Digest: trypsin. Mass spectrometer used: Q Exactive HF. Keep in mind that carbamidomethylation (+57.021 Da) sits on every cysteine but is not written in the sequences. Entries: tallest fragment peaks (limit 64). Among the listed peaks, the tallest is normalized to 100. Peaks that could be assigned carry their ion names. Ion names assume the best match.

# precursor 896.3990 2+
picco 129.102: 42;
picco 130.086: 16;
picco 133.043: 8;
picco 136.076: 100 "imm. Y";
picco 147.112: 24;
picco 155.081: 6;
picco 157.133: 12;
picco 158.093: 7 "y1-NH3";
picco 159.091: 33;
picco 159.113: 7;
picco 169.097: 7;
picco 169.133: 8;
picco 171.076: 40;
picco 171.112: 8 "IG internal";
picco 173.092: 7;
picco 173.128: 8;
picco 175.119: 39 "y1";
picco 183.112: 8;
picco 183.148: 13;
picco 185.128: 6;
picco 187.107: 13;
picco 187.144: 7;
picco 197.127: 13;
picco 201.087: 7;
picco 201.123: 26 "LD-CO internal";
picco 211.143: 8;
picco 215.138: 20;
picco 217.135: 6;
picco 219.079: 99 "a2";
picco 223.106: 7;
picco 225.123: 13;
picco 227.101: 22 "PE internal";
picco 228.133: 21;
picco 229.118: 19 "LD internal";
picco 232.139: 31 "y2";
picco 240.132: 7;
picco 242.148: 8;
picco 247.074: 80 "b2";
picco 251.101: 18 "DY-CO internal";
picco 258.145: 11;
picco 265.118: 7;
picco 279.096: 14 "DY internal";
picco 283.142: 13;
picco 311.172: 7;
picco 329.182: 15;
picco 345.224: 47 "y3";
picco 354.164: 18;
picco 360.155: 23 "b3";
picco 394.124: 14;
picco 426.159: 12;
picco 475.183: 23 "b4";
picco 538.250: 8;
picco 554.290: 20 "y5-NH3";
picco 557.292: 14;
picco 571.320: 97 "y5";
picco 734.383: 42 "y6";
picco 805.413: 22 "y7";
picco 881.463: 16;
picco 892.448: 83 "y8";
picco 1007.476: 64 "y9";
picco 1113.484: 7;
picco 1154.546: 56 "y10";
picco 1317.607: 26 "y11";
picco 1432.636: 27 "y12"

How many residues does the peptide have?
15 residues in total.

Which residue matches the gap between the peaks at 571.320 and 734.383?
The interval measures 163.063 and matches tyrosine (Y), residue mass 163.063.

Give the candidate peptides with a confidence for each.
DMLDYFDSAYPEIGR
Confidence: high

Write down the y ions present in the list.
y1, y2, y3, y5, y6, y7, y8, y9, y10, y11 and y12.

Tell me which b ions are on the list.
b2, b3 and b4.